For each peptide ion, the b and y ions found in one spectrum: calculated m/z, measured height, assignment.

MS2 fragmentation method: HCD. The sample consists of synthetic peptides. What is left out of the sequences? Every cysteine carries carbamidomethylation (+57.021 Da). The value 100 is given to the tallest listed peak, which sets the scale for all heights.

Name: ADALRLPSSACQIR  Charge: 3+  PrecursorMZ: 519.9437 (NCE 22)
moz 175.119; y 3; ann y(1)
moz 187.071; y 28; ann b(2)
moz 208.634; y 1; ann y(3) 2+
moz 258.108; y 9; ann b(3)
moz 264.150; y 1; ann b(5) 2+
moz 288.203; y 3; ann y(2)
moz 288.650; y 6; ann y(4) 2+
moz 320.692; y 2; ann b(6) 2+
moz 324.168; y 7; ann y(5) 2+
moz 367.684; y 5; ann y(6) 2+
moz 369.219; y 4; ann b(7) 2+
moz 371.193; y 2; ann b(4)
moz 412.735; y 4; ann b(8) 2+
moz 416.262; y 7; ann y(3)
moz 456.251; y 4; ann b(9) 2+
moz 459.727; y 12; ann y(8) 2+
moz 491.769; y 4; ann b(10) 2+
moz 516.269; y 3; ann y(9) 2+
moz 527.294; y 4; ann b(5)
moz 571.785; y 1; ann b(11) 2+
moz 576.292; y 25; ann y(4)
moz 594.319; y 19; ann y(10) 2+
moz 635.814; y 1; ann b(12) 2+
moz 640.378; y 10; ann b(6)
moz 647.329; y 10; ann y(5)
moz 650.861; y 30; ann y(11) 2+
moz 686.380; y 100; ann y(12) 2+
moz 692.356; y 1; ann b(13) 2+
moz 734.361; y 9; ann y(6)
moz 743.893; y 27; ann y(13) 2+
moz 821.393; y 6; ann y(7)
moz 824.462; y 4; ann b(8)
moz 911.495; y 3; ann b(9)
moz 918.446; y 2; ann y(8)
moz 982.532; y 2; ann b(10)
moz 1031.530; y 1; ann y(9)
moz 1142.562; y 1; ann b(11)

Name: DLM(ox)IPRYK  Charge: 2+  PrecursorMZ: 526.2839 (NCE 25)
moz 147.113; y 3; ann y(1)
moz 229.118; y 16; ann b(2)
moz 282.169; y 1; ann y(4) 2+
moz 310.176; y 3; ann y(2)
moz 376.154; y 56; ann b(3)
moz 412.228; y 50; ann y(6) 2+
moz 453.231; y 1; ann b(7) 2+
moz 466.277; y 3; ann y(3)
moz 468.770; y 41; ann y(7) 2+
moz 489.238; y 7; ann b(4)
moz 563.330; y 100; ann y(4)
moz 586.291; y 1; ann b(5)
moz 676.414; y 41; ann y(5)
moz 742.392; y 2; ann b(6)
moz 823.449; y 30; ann y(6)
moz 905.455; y 3; ann b(7)

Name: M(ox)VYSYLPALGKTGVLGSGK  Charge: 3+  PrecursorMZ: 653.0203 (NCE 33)
moz 147.113; y 12; ann y(1)
moz 204.134; y 8; ann y(2)
moz 247.111; y 37; ann b(2)
moz 291.166; y 3; ann y(3)
moz 348.188; y 15; ann y(4)
moz 410.174; y 28; ann b(3)
moz 423.756; y 2; ann y(9) 2+
moz 452.267; y 2; ann y(10) 2+
moz 461.272; y 12; ann y(5)
moz 508.809; y 10; ann y(11) 2+
moz 544.327; y 8; ann y(12) 2+
moz 592.854; y 100; ann y(13) 2+
moz 617.362; y 19; ann y(7)
moz 649.396; y 25; ann y(14) 2+
moz 718.409; y 30; ann y(8)
moz 730.927; y 6; ann y(15) 2+
moz 773.354; y 3; ann b(6)
moz 774.443; y 19; ann y(16) 2+
moz 846.504; y 6; ann y(9)
moz 855.975; y 21; ann y(17) 2+
moz 903.526; y 39; ann y(10)
moz 905.509; y 2; ann y(18) 2+
moz 1016.610; y 18; ann y(11)
moz 1087.647; y 11; ann y(12)
moz 1184.700; y 96; ann y(13)
moz 1297.784; y 2; ann y(14)

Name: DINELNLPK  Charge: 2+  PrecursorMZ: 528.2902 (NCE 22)
moz 147.113; y 3; ann y(1)
moz 229.118; y 61; ann b(2)
moz 244.166; y 46; ann y(2)
moz 343.161; y 13; ann b(3)
moz 357.250; y 9; ann y(3)
moz 414.235; y 29; ann y(7) 2+
moz 470.777; y 4; ann y(8) 2+
moz 471.293; y 15; ann y(4)
moz 472.204; y 11; ann b(4)
moz 584.377; y 23; ann y(5)
moz 585.288; y 3; ann b(5)
moz 699.331; y 3; ann b(6)
moz 713.419; y 18; ann y(6)
moz 812.415; y 10; ann b(7)
moz 827.462; y 100; ann y(7)
moz 909.468; y 1; ann b(8)

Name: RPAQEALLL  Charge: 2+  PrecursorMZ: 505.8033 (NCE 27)
moz 132.102; y 12; ann y(1)
moz 245.186; y 24; ann y(2)
moz 254.161; y 1; ann b(2)
moz 291.653; y 1; ann b(5) 2+
moz 325.198; y 1; ann b(3)
moz 327.172; y 17; ann b(6) 2+
moz 358.270; y 1; ann y(3)
moz 383.714; y 19; ann b(7) 2+
moz 440.256; y 18; ann b(8) 2+
moz 453.257; y 1; ann b(4)
moz 582.299; y 4; ann b(5)
moz 653.337; y 28; ann b(6)
moz 766.421; y 100; ann b(7)
moz 879.505; y 29; ann b(8)

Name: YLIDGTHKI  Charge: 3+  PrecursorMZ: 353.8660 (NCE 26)
moz 132.102; y 3; ann y(1)
moz 199.132; y 1; ann y(3) 2+
moz 260.197; y 8; ann y(2)
moz 277.155; y 9; ann b(2)
moz 278.166; y 9; ann y(5) 2+
moz 335.680; y 15; ann y(6) 2+
moz 392.222; y 28; ann y(7) 2+
moz 397.256; y 12; ann y(3)
moz 448.764; y 11; ann y(8) 2+
moz 498.303; y 3; ann y(4)
moz 555.325; y 29; ann y(5)
moz 670.352; y 100; ann y(6)
moz 783.436; y 13; ann y(7)

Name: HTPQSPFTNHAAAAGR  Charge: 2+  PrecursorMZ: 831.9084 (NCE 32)
moz 175.119; y 5; ann y(1)
moz 232.140; y 4; ann y(2)
moz 239.114; y 90; ann b(2)
moz 303.178; y 4; ann y(3)
moz 374.215; y 5; ann y(4)
moz 551.257; y 5; ann b(5)
moz 556.783; y 15; ann y(11) 2+
moz 600.299; y 22; ann y(12) 2+
moz 653.348; y 6; ann y(7)
moz 712.855; y 87; ann y(14) 2+
moz 763.379; y 18; ann y(15) 2+
moz 767.391; y 7; ann y(8)
moz 868.438; y 4; ann y(9)
moz 1015.507; y 4; ann y(10)
moz 1112.560; y 46; ann y(11)
moz 1199.592; y 26; ann y(12)
moz 1327.650; y 5; ann y(13)
moz 1424.703; y 100; ann y(14)

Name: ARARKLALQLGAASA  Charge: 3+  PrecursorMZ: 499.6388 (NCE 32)
moz 177.087; y 41; ann y(2)
moz 228.146; y 1; ann b(2)
moz 248.124; y 3; ann y(3)
moz 384.254; y 1; ann b(7) 2+
moz 440.796; y 1; ann b(8) 2+
moz 455.284; y 1; ann b(4)
moz 504.825; y 13; ann b(9) 2+
moz 561.367; y 9; ann b(10) 2+
moz 589.878; y 39; ann b(11) 2+
moz 625.396; y 100; ann b(12) 2+
moz 660.915; y 84; ann b(13) 2+
moz 704.431; y 12; ann b(14) 2+
moz 713.436; y 2; ann y(14) 2+

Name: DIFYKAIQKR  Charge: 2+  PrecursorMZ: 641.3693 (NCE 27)
moz 175.119; y 26; ann y(1)
moz 229.118; y 36; ann b(2)
moz 303.214; y 5; ann y(2)
moz 372.248; y 7; ann y(6) 2+
moz 376.187; y 43; ann b(3)
moz 431.272; y 15; ann y(3)
moz 453.780; y 26; ann y(7) 2+
moz 527.314; y 100; ann y(8) 2+
moz 539.250; y 8; ann b(4)
moz 544.357; y 16; ann y(4)
moz 583.856; y 38; ann y(9) 2+
moz 615.394; y 78; ann y(5)
moz 667.345; y 4; ann b(5)
moz 738.382; y 12; ann b(6)
moz 743.489; y 61; ann y(6)
moz 851.466; y 8; ann b(7)
moz 906.552; y 51; ann y(7)
moz 979.525; y 5; ann b(8)
moz 1053.620; y 32; ann y(8)
moz 1107.620; y 10; ann b(9)

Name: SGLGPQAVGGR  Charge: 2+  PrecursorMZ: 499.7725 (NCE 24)
moz 145.061; y 4; ann b(2)
moz 175.119; y 5; ann y(1)
moz 232.140; y 5; ann y(2)
moz 258.145; y 33; ann b(3)
moz 289.162; y 42; ann y(3)
moz 315.166; y 35; ann b(4)
moz 342.693; y 73; ann y(7) 2+
moz 371.204; y 100; ann y(8) 2+
moz 388.230; y 26; ann y(4)
moz 412.219; y 2; ann b(5)
moz 427.746; y 64; ann y(9) 2+
moz 456.257; y 13; ann y(10) 2+
moz 459.267; y 29; ann y(5)
moz 540.278; y 8; ann b(6)
moz 587.326; y 8; ann y(6)
moz 611.315; y 9; ann b(7)
moz 684.379; y 60; ann y(7)
moz 710.383; y 10; ann b(8)
moz 741.400; y 68; ann y(8)
moz 854.484; y 2; ann y(9)

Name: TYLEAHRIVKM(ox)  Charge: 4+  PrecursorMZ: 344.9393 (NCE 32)
moz 166.053; y 100; ann y(1)
moz 265.118; y 13; ann b(2)
moz 294.148; y 48; ann y(2)
moz 400.234; y 29; ann y(6) 2+
moz 435.753; y 35; ann y(7) 2+
moz 500.274; y 35; ann y(8) 2+
moz 556.816; y 14; ann y(9) 2+
moz 662.402; y 18; ann y(5)